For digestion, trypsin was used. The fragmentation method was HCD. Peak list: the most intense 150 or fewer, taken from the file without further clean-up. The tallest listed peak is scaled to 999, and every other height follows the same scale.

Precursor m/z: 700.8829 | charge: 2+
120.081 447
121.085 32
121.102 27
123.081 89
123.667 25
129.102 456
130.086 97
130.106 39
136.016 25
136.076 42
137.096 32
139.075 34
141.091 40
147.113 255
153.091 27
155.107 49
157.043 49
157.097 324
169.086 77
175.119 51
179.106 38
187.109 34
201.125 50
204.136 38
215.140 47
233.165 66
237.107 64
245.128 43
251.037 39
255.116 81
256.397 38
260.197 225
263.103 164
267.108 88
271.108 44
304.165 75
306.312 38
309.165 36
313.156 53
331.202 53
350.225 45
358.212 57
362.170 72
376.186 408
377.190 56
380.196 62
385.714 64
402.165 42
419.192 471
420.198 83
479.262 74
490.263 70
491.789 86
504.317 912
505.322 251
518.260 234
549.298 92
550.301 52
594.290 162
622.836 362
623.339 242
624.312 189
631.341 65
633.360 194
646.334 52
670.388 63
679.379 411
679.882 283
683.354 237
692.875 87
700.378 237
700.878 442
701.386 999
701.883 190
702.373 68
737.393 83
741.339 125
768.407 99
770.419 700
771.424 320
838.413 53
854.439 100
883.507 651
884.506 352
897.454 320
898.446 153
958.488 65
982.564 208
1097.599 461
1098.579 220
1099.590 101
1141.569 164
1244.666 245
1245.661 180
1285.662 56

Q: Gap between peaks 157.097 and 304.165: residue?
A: The spacing comes out at 147.068. That corresponds to phenylalanine (F), residue mass 147.068.

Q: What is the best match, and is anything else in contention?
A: (carb)-LFDVLHEPFLK 99%

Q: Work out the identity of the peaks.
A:
120.081,immonium F
121.085,immonium F 13C
129.102,a1
130.086,y1-NH3
130.106,a1 13C
147.113,y1
157.097,b1
245.128,internal-PF
260.197,y2
263.103,internal-FD
267.108,internal-HE
304.165,b2
358.212,internal-PFL
362.170,internal-FDV
385.714,y6++
419.192,b3
420.198,b3 13C
479.262,internal-VLHE
490.263,a4
491.789,y8++
504.317,y4
505.322,y4 13C
518.260,b4
549.298,y9++
622.836,y10++
623.339,y10++ 13C
631.341,b5
633.360,y5
700.878,prec++
768.407,b6
770.419,y6
771.424,y6 13C
883.507,y7
884.506,y7 13C
897.454,b7
982.564,y8
1097.599,y9
1141.569,b9
1244.666,y10
1245.661,y10 13C

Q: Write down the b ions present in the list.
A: b1, b2, b3, b4, b5, b6, b7 and b9.

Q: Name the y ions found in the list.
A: y1, y2, y4, y5, y6, y7, y8, y9 and y10.

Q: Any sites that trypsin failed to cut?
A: Missed sites: 0.

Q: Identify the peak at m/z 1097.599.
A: m/z 1097.599 is assigned as y9, that is, the last 9 residues (DVLHEPFLK), charge 1+.